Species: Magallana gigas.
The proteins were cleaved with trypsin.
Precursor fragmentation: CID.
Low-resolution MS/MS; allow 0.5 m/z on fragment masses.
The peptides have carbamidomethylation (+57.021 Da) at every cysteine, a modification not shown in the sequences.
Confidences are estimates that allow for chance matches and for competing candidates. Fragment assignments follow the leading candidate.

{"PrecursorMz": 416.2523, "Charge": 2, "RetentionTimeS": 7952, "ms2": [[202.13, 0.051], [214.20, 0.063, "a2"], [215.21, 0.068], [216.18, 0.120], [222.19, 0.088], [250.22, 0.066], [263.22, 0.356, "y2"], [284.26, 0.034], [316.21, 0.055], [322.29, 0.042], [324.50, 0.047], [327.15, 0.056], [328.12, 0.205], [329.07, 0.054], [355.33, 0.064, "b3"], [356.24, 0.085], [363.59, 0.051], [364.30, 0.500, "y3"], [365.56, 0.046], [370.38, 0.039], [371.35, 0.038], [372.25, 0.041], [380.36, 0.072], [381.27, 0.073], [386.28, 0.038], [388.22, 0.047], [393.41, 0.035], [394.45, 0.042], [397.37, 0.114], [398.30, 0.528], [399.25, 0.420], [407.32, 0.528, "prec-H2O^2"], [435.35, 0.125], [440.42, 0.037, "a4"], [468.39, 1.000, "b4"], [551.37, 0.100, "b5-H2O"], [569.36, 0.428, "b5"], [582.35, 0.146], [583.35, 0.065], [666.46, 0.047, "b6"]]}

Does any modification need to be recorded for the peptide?
No, there is none to report.

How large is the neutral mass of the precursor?
830.490 Da; that is (m/z − 1.00728) times 2.

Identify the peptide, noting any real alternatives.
{"LQLLTPF": "probable"}